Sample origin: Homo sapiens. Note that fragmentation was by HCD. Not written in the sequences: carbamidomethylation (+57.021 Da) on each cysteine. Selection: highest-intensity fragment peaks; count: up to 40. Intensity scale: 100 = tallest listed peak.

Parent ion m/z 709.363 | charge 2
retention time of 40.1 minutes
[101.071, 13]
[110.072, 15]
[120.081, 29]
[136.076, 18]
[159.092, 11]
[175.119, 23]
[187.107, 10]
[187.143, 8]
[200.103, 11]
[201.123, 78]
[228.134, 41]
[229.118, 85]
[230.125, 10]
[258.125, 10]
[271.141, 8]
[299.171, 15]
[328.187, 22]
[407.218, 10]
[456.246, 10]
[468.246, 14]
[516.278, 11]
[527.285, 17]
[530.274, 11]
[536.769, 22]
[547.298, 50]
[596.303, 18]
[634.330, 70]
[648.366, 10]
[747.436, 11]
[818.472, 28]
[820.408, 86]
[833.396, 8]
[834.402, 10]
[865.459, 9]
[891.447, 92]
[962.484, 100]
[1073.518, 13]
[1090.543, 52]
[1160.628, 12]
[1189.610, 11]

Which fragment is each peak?
175.119 -> y1 +R | 547.298 -> y4 +PFQ | 634.330 -> y5 +S | 820.408 -> y6 +W | 891.447 -> y7 +A | 962.484 -> y8 +A | 1090.543 -> y9 +Q | 1189.610 -> y10 +V | 229.118 -> b2 +DI | 328.187 -> b3 +V | 456.246 -> b4 +Q | 527.285 -> b5 +A | 530.274 -> y4-NH3 | 1073.518 -> y9-NH3 | 536.769 -> y9-H2O 2+ | 201.123 -> a2 | 200.103 -> int(QA) | 228.134 -> int(VQ) | 258.125 -> int(AW) | 271.141 -> int(QAA) | 299.171 -> int(VQA) | 101.071 -> imm(Q) | 120.081 -> imm(F) | 159.092 -> imm(W)

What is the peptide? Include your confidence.
DIVQAAWSPFQR
P(correct): 99%
Other contenders: none found